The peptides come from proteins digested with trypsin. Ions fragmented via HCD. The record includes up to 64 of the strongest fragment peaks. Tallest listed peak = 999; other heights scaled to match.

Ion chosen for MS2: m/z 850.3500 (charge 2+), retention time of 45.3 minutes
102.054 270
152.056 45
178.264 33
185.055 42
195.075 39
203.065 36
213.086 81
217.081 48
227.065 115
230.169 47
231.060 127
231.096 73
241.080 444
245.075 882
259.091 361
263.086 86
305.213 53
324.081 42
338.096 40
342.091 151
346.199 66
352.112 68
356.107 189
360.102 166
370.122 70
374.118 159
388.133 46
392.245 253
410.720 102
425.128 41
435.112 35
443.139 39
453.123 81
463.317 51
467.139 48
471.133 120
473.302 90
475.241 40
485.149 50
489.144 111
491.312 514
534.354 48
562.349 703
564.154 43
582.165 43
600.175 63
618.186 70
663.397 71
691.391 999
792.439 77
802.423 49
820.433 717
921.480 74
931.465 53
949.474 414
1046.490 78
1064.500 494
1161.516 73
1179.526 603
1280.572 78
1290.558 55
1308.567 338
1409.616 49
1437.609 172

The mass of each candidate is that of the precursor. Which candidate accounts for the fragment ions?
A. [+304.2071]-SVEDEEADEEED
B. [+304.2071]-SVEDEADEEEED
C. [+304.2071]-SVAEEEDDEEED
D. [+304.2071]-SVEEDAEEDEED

Selected: C, [+304.2071]-SVAEEEDDEEED. How many b and y ions does each candidate match? 7 for A, 6 for B, 11 for C and 6 for D.

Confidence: 99%
Peak annotations: 102.054 = imm(E), 203.065 = DD-CO internal, 231.060 = DD internal, 231.096 = EE-CO internal, 241.080 = EE-H2O internal, 245.075 = y2-H2O, 259.091 = EE internal, 263.086 = y2, 305.213 = intact tag, 342.091 = EDD-H2O internal, 360.102 = EDD internal, 370.122 = EEE-H2O internal, 374.118 = y3-H2O, 388.133 = EEE internal, 392.245 = b1, 463.317 = a2, 473.302 = b2-H2O, 489.144 = EEDD internal, 491.312 = b2, 534.354 = a3, 562.349 = b3, 618.186 = y5-H2O, 663.397 = a4, 691.391 = b4, 792.439 = a5, 802.423 = b5-H2O, 820.433 = b5, 921.480 = a6, 931.465 = b6-H2O, 949.474 = b6, 1046.490 = b7-H2O, 1064.500 = b7, 1161.516 = b8-H2O, 1179.526 = b8, 1280.572 = a9, 1290.558 = b9-H2O, 1308.567 = b9, 1409.616 = a10, 1437.609 = b10